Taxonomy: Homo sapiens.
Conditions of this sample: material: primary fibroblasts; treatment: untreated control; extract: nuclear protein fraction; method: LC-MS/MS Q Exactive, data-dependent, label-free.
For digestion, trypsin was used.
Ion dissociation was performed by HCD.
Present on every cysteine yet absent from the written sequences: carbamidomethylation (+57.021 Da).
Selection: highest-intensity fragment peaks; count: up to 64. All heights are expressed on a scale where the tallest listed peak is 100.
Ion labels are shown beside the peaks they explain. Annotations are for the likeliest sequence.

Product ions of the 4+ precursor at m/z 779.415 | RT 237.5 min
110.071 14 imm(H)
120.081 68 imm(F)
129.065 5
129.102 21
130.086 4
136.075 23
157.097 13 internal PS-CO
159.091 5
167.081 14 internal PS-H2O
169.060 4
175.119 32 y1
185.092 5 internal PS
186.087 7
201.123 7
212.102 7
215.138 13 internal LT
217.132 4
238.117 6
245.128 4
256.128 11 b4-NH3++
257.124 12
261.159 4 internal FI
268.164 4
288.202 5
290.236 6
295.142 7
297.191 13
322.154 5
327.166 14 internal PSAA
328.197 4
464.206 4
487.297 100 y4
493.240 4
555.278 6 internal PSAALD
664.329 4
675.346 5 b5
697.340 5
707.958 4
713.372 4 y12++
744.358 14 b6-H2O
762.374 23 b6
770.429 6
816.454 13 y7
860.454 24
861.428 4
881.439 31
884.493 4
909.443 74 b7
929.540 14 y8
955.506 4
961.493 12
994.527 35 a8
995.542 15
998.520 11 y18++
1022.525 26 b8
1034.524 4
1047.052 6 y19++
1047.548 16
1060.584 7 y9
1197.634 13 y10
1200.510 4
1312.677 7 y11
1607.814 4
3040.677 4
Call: LREEFSFIPSAALDLLDHMLTLDPSKR [firm]
PTMs: none; Calculated monoisotopic mass: 3113.6220 Da; Intensity explained: 64%; Protein: Cyclin-dependent kinase 12 (CDK12, Q9NYV4); Taxon: Homo sapiens; Order not fixed by the main ion series: L1-F5, S10-L15, T21-D23, P24-K26